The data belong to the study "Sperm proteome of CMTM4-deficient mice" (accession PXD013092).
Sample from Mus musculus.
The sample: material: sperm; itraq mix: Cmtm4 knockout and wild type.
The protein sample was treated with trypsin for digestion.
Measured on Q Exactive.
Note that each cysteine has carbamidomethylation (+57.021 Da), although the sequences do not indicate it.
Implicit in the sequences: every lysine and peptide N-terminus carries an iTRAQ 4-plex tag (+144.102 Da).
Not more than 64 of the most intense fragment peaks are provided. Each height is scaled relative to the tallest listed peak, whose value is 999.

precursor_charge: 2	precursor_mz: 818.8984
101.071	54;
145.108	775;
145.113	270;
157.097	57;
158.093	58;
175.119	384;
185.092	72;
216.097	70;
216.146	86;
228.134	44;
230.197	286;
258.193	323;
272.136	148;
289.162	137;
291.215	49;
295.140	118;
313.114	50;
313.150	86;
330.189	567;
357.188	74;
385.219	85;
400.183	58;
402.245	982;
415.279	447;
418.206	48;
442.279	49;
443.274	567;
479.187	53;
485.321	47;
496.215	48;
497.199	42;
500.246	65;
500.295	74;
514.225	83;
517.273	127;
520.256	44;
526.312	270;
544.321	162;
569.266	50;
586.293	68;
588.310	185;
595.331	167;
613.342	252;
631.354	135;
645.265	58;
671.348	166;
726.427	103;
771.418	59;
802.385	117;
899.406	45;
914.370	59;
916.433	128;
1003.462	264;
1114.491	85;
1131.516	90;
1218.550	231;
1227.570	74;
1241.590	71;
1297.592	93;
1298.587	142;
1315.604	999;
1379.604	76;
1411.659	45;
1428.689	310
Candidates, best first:
1) LPSQSNM(ox)MADINR (confidence 0.65)
2) LPSQSNMM(ox)ADINR (confidence 0.35)
Same sequence; the site is what is uncertain.
Ion assignments (first sequence):
Q immonium	101.071
intact tag	145.108
y1-NH3	158.093
y1	175.119
a1	230.197
b1	258.193
y2-NH3	272.136
y2	289.162
int. PSQ-H2O	295.140
int. PSQ	313.150
y3-NH3	385.219
int. PSQS	400.183
y3	402.245
b3	442.279
y4-NH3	500.246
int. PSQSN	514.225
y4	517.273
y5	588.310
b6	771.418
y7-CH4SO	802.385
y8-CH4SO	916.433
y9-CH4SO	1003.462
y10-CH4SO	1131.516
y11-CH4SO	1218.550
y12-CH4SO	1315.604
y12	1379.604